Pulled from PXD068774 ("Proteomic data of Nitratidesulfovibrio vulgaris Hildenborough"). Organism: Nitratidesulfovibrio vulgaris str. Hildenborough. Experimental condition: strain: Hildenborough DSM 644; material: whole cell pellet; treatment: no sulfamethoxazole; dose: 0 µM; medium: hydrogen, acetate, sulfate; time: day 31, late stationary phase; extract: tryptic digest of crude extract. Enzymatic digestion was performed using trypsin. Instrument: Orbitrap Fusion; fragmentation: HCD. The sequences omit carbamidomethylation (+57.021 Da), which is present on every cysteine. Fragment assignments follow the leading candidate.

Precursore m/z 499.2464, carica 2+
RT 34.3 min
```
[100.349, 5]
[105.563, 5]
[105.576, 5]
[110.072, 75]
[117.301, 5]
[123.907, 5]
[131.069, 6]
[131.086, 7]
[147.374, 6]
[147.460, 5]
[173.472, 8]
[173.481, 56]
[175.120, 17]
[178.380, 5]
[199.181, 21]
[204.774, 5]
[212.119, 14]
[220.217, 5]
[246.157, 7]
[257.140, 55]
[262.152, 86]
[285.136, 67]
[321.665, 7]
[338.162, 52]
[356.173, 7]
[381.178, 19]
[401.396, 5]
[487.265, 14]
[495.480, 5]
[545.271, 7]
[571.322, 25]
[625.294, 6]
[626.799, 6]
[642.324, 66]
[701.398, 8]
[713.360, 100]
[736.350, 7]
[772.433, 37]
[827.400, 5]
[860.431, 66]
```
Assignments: 175.120 is y1 +R, 262.152 is y2 +S, 545.271 is y5 +PAD, 642.324 is y6 +P, 321.665 is y6²⁺, 713.360 is y7 +A, 860.431 is y8 +F, 285.136 is b2 +HF, 356.173 is b3 +A, 736.350 is b7, 625.294 is y6-NH3, 338.162 is b3-H2O, 257.140 is a2, 381.178 is internal PPAD, 110.072 is H immonium
Best candidate: HFAPPADSR (secure)
PTMs: none
Elemental formula: C44H64N14O13
Theoretical neutral mass: 996.4777 Da
Explained intensity: 70%
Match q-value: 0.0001
Source protein: Acetyl-coenzyme A synthetase (acsA, Q726Y7)
Location: 15-23
Precursor neutral mass: 996.478 Da
Stretches of unproven order: P5-D7